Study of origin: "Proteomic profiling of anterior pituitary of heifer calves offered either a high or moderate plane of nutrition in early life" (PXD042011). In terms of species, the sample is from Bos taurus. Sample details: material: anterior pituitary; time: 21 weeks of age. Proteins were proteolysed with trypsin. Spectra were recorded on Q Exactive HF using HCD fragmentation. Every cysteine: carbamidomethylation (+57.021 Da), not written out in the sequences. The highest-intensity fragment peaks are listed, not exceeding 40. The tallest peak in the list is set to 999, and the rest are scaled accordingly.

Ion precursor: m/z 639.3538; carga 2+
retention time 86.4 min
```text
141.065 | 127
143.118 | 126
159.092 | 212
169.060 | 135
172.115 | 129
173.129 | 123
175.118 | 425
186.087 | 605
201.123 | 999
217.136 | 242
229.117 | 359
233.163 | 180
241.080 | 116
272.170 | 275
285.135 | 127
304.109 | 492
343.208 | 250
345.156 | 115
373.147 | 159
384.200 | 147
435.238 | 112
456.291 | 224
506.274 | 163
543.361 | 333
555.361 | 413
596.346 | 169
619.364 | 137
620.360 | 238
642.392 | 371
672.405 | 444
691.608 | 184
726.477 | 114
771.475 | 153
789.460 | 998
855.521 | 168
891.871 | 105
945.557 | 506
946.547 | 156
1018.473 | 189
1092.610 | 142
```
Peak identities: y7 789.46; b2 186.09; y9 945.56; y1 175.12; y5 555.36; y6 642.39; y2 272.17; y3 343.21; y4 456.29; b4-NH3 373.15; y10 1092.61; b2-NH3 169.06
Assignment: ANFGVFSVLAPR [almost certain, 99%]
Theoretical neutral mass: 1276.6928 Da | Precursor error: +0.2 ppm | Backbone bonds with an ion: 9 of 11 | Protein match: Structural maintenance of chromosomes flexible hinge domain-containing protein 1 (SMCHD1, A0AAA9RTW0) | Organism: Bos taurus | Precursor neutral mass: 1276.693 Da | Residues the ladder does not order: A1-N2, G4-V5
Likely co-fragmented peptide: FHVLVASQDFVEGVLVR [z=3] - b2 285.14; b3 384.20; y5 543.36; y6 672.41; y7 771.48